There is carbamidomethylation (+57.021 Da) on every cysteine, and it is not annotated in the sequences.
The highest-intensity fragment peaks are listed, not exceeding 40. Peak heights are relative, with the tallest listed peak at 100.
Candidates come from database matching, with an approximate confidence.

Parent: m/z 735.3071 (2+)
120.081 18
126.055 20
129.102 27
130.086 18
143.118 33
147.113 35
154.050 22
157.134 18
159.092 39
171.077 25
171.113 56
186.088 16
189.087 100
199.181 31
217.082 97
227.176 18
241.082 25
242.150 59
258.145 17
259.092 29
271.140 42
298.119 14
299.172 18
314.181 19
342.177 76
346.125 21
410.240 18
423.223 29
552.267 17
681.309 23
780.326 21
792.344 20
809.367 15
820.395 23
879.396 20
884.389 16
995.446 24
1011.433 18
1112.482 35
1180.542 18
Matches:
  SEEEWQEEFEK, probability 0.99
Formula: C64H88N14O26 | Calculated mass: 1468.5994 Da | Error: +0.2 ppm | Cleavages seen: 8 of 10 | Measured neutral mass: 1468.600 Da | Order not fixed by the main ion series: S1-E2, F9-E10
Identified fragments:
120.081 18 immonium F
126.055 20 ?
129.102 27 y(1)-H2O+
130.086 18 y(1)-NH3+
143.118 33 ?
147.113 35 y(1)+
154.050 22 ?
157.134 18 ?
159.092 39 immonium W
171.077 25 ?
171.113 56 ?
186.088 16 ?
189.087 100 a(2)+
199.181 31 ?
217.082 97 b(2)+
227.176 18 ?
241.082 25 ?
242.150 59 ?
258.145 17 y(2)-H2O+
259.092 29 ?
271.140 42 ?
298.119 14 ?
299.172 18 ?
314.181 19 ?
342.177 76 ?
346.125 21 b(3)+
410.240 18 ?
423.223 29 y(3)+
552.267 17 y(4)+
681.309 23 y(5)+
780.326 21 ?
792.344 20 y(6)-NH3+
809.367 15 y(6)+
820.395 23 ?
879.396 20 ?
884.389 16 ?
995.446 24 y(7)+
1011.433 18 ?
1112.482 35 ?
1180.542 18 ?

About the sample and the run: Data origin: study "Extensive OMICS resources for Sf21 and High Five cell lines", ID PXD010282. Organisms in this study: Spodoptera frugiperda and Trichoplusia ni. Experimental condition: strain: Sf21; material: cells; extract: tryptic peptides, high pH reversed-phase prefractionated; method: MaxQuant Andromeda peak list, HCD FTMS. Protein digestion was performed with trypsin. Peaks come from MaxQuant's processed lists, in which most multiply charged fragments are given as 1+.